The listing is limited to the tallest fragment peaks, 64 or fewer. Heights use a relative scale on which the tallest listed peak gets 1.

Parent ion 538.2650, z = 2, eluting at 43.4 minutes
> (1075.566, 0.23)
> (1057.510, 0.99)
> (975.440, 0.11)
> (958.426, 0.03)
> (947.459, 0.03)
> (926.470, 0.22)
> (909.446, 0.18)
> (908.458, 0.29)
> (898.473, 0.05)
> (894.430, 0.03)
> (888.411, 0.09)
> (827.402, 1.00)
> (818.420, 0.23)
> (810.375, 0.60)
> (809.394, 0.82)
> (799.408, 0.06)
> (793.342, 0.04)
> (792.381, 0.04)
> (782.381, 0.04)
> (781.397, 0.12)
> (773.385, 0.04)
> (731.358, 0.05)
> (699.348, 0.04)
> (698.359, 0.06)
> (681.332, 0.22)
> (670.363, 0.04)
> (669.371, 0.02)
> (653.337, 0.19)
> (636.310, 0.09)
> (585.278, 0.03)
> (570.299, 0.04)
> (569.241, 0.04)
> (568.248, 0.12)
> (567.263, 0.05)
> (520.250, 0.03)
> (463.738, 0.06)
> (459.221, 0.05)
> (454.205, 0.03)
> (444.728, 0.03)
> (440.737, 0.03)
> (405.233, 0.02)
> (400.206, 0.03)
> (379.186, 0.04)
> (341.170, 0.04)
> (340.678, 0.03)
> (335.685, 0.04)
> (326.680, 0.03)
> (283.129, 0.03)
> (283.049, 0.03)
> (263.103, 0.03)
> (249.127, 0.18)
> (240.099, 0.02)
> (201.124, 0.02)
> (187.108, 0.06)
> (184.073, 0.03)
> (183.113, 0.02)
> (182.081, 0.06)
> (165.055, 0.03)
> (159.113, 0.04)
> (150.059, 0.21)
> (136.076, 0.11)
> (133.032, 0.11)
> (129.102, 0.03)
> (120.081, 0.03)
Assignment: QEGRNIEVM
Estimated confidence: very strong
Modified residues: none
Monoisotopic mass: 1074.5128 Da
Cleavages seen: 6 of 8
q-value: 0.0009
Source protein: COP9 signalosome complex subunit 6 (COPS6, Q7L5N1)
Location: 76-84
Precursor neutral mass: 1074.515 Da
Order taken from the database: G3-N5
Fragment ions:
150.059: y1
249.127: y2
818.420: y7
947.459: y8
585.278: b5
698.359: b6
827.402: b7
926.470: b8
463.738: b8^2
240.099: b2-18
454.205: b4-17
567.263: b5-18
568.248: b5-17
681.332: b6-17
340.678: b6-18^2
341.170: b6-17^2
809.394: b7-18
810.375: b7-17
908.458: b8-18
909.446: b8-17
670.363: a6
799.408: a7
898.473: a8

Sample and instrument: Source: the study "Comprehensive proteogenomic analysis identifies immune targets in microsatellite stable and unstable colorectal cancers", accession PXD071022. The sample is from Homo sapiens. The sample: material: primary tumor tissue (large intestine); clinical group: colorectal adenocarcinoma; extract: HLA class I peptides (W6/32 immunoprecipitation). The peptides were measured without protease digestion. Note that the instrument was Orbitrap Ascend.